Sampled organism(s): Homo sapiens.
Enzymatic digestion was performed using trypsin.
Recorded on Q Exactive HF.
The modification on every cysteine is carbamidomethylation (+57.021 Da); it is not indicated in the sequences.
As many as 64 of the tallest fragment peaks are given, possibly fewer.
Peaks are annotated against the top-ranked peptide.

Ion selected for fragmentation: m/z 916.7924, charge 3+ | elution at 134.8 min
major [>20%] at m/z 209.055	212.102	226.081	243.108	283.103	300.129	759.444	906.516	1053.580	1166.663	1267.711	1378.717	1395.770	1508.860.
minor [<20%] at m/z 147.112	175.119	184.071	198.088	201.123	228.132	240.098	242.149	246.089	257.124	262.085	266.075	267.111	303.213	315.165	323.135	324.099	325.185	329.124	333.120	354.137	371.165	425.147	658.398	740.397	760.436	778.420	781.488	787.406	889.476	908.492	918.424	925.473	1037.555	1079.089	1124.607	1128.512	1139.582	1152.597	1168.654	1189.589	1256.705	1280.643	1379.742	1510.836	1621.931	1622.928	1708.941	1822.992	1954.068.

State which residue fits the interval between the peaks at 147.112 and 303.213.
That is a gap of 156.101, so it matches arginine (R) (residue mass 156.101).

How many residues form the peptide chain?
Its length is 23 residues.

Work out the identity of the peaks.
m/z 147.112: y1
m/z 303.213: y2
m/z 658.398: y5
m/z 759.444: y6
m/z 906.516: y7
m/z 1053.580: y8
m/z 1166.663: y9
m/z 1267.711: y10
m/z 1395.770: y11
m/z 1508.860: y12
m/z 1621.931: y13
m/z 1189.589: y19 2+
m/z 243.108: b2
m/z 300.129: b3
m/z 371.165: b4
m/z 226.081: b2-NH3
m/z 283.103: b3-NH3
m/z 354.137: b4-NH3
m/z 201.123: internal-SL
m/z 242.149: internal-LQ
m/z 246.089: internal-MN
m/z 257.124: internal-QGA
m/z 262.085: internal-TC
m/z 315.165: internal-NSL
m/z 324.099: internal-CY
m/z 333.120: internal-ATC
m/z 425.147: internal-TCY
m/z 1622.928: y13 iso1

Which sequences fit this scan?
NQGATCYMNSLLQTLFFTNQLRK (99%)

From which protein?
Ubiquitin carboxyl-terminal hydrolase 7 (USP7, Q93009), residues 218 to 240.

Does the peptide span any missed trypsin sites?
1, on the C-terminal side of R22.

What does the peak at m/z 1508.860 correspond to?
For m/z 1508.860, the assignment is y12: the last 12 residues (LQTLFFTNQLRK), charge 1+.